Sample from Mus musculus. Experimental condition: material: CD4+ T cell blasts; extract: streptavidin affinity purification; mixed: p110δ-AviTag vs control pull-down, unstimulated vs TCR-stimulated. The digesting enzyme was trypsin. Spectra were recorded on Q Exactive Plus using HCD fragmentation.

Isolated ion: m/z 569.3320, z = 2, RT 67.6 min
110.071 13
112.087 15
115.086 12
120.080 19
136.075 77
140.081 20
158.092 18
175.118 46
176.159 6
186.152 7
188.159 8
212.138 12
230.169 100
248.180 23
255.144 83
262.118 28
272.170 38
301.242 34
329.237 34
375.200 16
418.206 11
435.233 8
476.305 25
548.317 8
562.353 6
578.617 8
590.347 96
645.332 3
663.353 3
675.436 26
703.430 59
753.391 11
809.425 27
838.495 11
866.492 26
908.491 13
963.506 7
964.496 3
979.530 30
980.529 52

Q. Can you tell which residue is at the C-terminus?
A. The residue is arginine (R).

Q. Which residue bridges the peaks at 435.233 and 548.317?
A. gap=113.084; residue=leucine or isoleucine (L/I); residue mass=113.084

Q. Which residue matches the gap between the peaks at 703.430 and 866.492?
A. Here the gap is 163.062, a match for tyrosine (Y) with its residue mass of 163.063.

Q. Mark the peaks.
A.
175.12,y1 +R
272.17,y2 +P
435.23,y3 +Y
548.32,y4 +L
809.43,y6 +FN
329.24,b1 +(+229.16)-V
476.31,b2 +F
590.35,b3 +N
703.43,b4 +L
866.49,b5 +Y
158.09,y1-NH3
255.14,y2-NH3
418.21,y3-NH3
645.33,y5-NH3
301.24,a1
562.35,a3
675.44,a4
838.50,a5
262.12,internal FN
375.20,internal FNL
112.09,immonium R-NH3
120.08,immonium F
136.08,immonium Y
230.17,whole tag

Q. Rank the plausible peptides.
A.
#1 (+229.16)-VFNLYPR, very high, 99%

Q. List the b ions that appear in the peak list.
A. b1, b2, b3, b4 and b5.

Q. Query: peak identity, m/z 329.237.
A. You are looking at b1 at m/z 329.237, which corresponds to the first residue (V), charge 1+.